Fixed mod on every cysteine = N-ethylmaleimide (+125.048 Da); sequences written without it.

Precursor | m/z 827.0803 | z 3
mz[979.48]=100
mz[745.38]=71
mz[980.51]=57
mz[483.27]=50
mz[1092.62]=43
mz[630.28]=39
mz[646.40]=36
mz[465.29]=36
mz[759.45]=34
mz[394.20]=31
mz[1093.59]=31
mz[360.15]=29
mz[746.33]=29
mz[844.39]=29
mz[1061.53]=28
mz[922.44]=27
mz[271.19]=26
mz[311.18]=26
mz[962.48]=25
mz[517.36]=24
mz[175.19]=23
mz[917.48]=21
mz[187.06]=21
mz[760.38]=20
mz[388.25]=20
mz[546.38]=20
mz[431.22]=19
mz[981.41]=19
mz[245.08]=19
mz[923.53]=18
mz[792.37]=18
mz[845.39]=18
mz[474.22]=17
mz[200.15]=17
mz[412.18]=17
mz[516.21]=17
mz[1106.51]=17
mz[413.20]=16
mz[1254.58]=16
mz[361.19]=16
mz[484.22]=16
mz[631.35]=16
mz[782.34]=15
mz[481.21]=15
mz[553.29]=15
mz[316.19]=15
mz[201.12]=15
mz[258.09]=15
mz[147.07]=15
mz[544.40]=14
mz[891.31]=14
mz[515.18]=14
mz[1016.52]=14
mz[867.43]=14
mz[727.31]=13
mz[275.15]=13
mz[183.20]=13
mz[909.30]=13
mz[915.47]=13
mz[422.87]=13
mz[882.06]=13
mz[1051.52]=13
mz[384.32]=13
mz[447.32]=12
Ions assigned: 147.07 (y1 +K), 275.15 (y2 +Q), 388.25 (y3 +L), 517.36 (y4 +E), 646.40 (y5 +E), 759.45 (y6 +L), 922.44 (y7 +Y), 979.48 (y8 +G), 1092.62 (y9 +L), 183.20 (b2 +(+26.02)-VG), 311.18 (b3 +Q), 412.18 (b4 +T), 483.27 (b5 +A), 630.28 (b6 +F), 745.38 (b7 +D), 844.39 (b8 +V), 915.47 (b9 +A), 917.48 (b17^2), 962.48 (y8-NH3), 394.20 (b4-H2O), 465.29 (b5-H2O), 727.31 (b7-H2O), 484.22 (b5 M+1), 631.35 (b6 M+1), 746.33 (b7 M+1), 760.38 (y6 M+1), 845.39 (b8 M+1), 923.53 (y7 M+1), 980.51 (y8 M+1), 1093.59 (y9 M+1)
ID: (+26.02)-VGQTAFDVADEDILGYLEELQK (probable, 90%)
Matched intensity: 61%; Precursor neutral mass: 2478.219 Da

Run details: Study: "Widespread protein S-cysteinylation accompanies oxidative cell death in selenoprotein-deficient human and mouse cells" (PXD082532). Species in the dataset: Homo sapiens and Mus musculus. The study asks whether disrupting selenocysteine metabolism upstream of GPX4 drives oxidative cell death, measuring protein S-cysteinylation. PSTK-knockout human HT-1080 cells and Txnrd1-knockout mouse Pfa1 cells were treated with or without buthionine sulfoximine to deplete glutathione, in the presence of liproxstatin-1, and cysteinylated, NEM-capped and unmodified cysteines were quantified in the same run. Conditions of this sample: extract: in-gel tryptic digest. The protease here was trypsin. For these measurements the instrument was Orbitrap Fusion Lumos and fragmentation was done by HCD. Fragment tolerance: 0.5 m/z.